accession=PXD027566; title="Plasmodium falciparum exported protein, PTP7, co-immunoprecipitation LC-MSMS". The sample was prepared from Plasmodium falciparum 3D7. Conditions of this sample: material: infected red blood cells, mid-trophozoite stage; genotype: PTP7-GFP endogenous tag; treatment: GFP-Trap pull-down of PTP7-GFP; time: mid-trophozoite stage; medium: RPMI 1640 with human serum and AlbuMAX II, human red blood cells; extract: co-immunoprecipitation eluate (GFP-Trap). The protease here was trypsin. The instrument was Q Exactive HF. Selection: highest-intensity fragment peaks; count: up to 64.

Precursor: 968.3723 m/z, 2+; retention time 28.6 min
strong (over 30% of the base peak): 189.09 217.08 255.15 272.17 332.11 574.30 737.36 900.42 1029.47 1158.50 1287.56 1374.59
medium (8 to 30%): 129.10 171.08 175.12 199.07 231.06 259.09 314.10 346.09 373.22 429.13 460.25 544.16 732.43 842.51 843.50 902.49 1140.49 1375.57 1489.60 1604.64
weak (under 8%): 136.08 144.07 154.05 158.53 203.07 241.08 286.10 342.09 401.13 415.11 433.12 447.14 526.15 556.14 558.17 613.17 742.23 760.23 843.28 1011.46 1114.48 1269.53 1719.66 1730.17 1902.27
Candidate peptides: {"SEDDDSEEEYYNSTPR": "99%"}
Modifications: none
Monoisotopic mass: 1934.7290 Da
Cleavages seen: 14 of 15
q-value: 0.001
From protein: EMP1 trafficking protein-7 (PTP7, O97336)
Taxon: Plasmodium falciparum
Precursor neutral mass: 1934.730 Da
Order taken from the database: S1-E2
Fragment matches: imm(Y) (136.08), y1 (175.12), a2 (189.09), b2-H2O (199.07), int(DS) (203.07), b2 (217.08), int(DD) (231.06), int(EE-H2O) (241.08), y2-NH3 (255.15), int(EE) (259.09), y2 (272.17), b3-H2O (314.10), b3 (332.11), int(DDD) (346.09), y3 (373.22), b4-H2O (429.13), int(DDDS) (433.12), b4 (447.14), y4 (460.25), b5-H2O (544.16), y5 (574.30), y6 (737.36), b7-H2O (760.23), y7 (900.42), y8-H2O (1011.46), y8 (1029.47), y9-H2O (1140.49), y9 (1158.50), y10-H2O (1269.53), y10 (1287.56), y11 (1374.59), y12 (1489.60), y13 (1604.64), y14 (1719.66)